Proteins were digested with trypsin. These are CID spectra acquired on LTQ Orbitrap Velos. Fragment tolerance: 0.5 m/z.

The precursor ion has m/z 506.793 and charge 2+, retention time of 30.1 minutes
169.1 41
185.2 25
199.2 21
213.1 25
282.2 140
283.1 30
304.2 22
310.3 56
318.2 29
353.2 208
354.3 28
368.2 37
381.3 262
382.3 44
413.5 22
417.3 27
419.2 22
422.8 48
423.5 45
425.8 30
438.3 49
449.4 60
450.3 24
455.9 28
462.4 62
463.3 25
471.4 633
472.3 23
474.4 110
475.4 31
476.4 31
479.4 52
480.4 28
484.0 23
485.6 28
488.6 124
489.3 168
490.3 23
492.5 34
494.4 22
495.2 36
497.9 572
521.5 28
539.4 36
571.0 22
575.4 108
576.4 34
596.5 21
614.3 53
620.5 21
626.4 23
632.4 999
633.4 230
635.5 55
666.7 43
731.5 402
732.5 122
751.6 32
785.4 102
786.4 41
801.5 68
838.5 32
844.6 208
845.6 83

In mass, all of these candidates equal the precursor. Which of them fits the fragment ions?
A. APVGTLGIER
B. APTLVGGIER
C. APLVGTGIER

Option C.

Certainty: 99%
Fragment annotation: {"b2": 169.1, "b3": 282.2, "y2": 304.2, "a4": 353.2, "b4": 381.3, "b4 isotope": 382.3, "y3": 417.3, "b5": 438.3, "y9++": 471.4, "y4": 474.4, "y4 isotope": 475.4, "precursor-H2O++": 497.9, "b6": 539.4, "y5": 575.4, "y5 isotope": 576.4, "b7": 596.5, "y6": 632.4, "y6 isotope": 633.4, "y7": 731.5, "y7 isotope": 732.5, "b9": 838.5, "y8": 844.6, "y8 isotope": 845.6}